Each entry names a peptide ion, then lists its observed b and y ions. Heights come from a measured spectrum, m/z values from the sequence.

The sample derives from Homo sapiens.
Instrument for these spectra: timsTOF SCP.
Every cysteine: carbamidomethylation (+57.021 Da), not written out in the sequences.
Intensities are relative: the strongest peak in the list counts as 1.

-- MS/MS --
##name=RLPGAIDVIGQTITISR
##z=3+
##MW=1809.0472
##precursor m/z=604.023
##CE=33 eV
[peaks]
362.211,0.57 = b7^2
375.235,0.64 = y3
411.745,0.53 = b8^2
424.267,0.23 = b4
468.287,0.37 = b9^2
476.283,1.00 = y4
495.304,0.25 = b5
496.798,0.21 = b10^2
589.367,0.28 = y5
608.388,0.27 = b6
690.414,0.29 = y6
723.415,0.84 = b7
818.473,0.07 = y7
818.475,0.20 = b16^2
822.483,0.49 = b8
875.495,0.23 = y8
935.567,0.22 = b9
988.579,0.09 = y9
992.589,0.07 = b10
1087.647,0.40 = y10
1120.647,0.17 = b11

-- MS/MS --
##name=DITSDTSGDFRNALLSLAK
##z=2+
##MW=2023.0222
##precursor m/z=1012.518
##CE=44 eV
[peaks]
330.166,0.77 = b3
331.234,1.00 = y3
418.266,0.56 = y4
531.350,0.53 = y5
633.273,0.74 = b6
715.471,0.56 = y7
892.353,0.80 = b9
1195.523,0.20 = b11

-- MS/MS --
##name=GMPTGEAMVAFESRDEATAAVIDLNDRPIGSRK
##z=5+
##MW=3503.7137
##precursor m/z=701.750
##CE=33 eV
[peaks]
407.256,0.80 = y7^2
447.267,0.60 = y4
521.791,0.50 = y9^2
573.234,0.28 = b6
578.333,0.74 = y10^2
635.847,0.55 = y11^2
644.271,0.44 = b7
692.389,0.78 = y12^2
741.923,1.00 = y13^2
775.311,0.21 = b8
777.442,0.69 = y14^2
812.960,0.72 = y15^2
854.869,0.55 = b16^2
863.484,0.49 = y16^2
874.380,0.45 = b9
890.387,0.33 = b17^2

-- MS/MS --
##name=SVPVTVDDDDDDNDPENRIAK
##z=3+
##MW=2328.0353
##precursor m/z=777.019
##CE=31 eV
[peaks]
284.160,0.66 = b3
383.229,0.56 = b4
414.240,0.68 = y7^2
484.277,0.80 = b5
583.345,0.50 = b6
586.289,0.56 = y10^2
601.378,0.63 = y5
643.802,0.54 = y11^2
701.316,0.85 = y12^2
758.829,0.87 = y13^2
816.343,0.06 = y14^2
827.473,0.36 = y7
873.856,0.73 = y15^2
923.390,0.52 = y16^2
973.914,0.48 = y17^2
1023.448,0.38 = y18^2
1071.975,1.00 = y19^2

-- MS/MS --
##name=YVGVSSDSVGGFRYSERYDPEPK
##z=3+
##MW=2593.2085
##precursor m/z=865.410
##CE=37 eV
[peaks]
244.166,0.37 = y2
263.139,0.31 = b2
419.229,0.28 = b4
470.261,1.00 = y4
1062.985,0.33 = b19^2
1088.501,0.40 = y19^2
1155.532,0.11 = b12
1166.546,0.16 = y21^2

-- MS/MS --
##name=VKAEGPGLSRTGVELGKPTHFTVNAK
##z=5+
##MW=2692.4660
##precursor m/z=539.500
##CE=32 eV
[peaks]
332.193,0.32 = y3
408.722,0.41 = y7^2
428.250,0.29 = b4
431.261,0.25 = y4
459.246,0.39 = y8^2
485.272,0.20 = b5
507.772,1.00 = y9^2
532.309,0.34 = y5
571.819,0.44 = y10^2
577.320,0.43 = b12^2
600.330,0.28 = y11^2
626.854,0.41 = b13^2
656.872,0.34 = y12^2
679.377,0.63 = y6
799.438,0.24 = y15^2
816.436,0.36 = y7
849.962,0.45 = y16^2
917.484,0.36 = y8
1014.537,0.27 = y9
1056.582,0.58 = y20^2
1142.632,0.25 = y10

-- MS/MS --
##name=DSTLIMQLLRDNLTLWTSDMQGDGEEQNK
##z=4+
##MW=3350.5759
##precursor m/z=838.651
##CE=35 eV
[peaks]
261.156,0.63 = y2
389.214,0.33 = y3
518.257,1.00 = y4
704.321,0.49 = y6
876.369,0.27 = y8
902.465,0.50 = b8
1004.428,0.44 = y9

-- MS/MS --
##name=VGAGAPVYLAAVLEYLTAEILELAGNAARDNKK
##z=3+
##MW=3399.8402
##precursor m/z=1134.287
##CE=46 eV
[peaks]
285.156,0.48 = b4
356.193,0.65 = b5
504.278,0.14 = y4
552.314,0.87 = b7
700.386,0.70 = y13^2
715.377,0.64 = b8
731.416,0.72 = y6
828.461,0.40 = b9
899.499,0.32 = b10
970.536,0.47 = b11
1166.629,1.00 = y21^2
1287.200,0.49 = y24^2
1425.274,0.54 = y26^2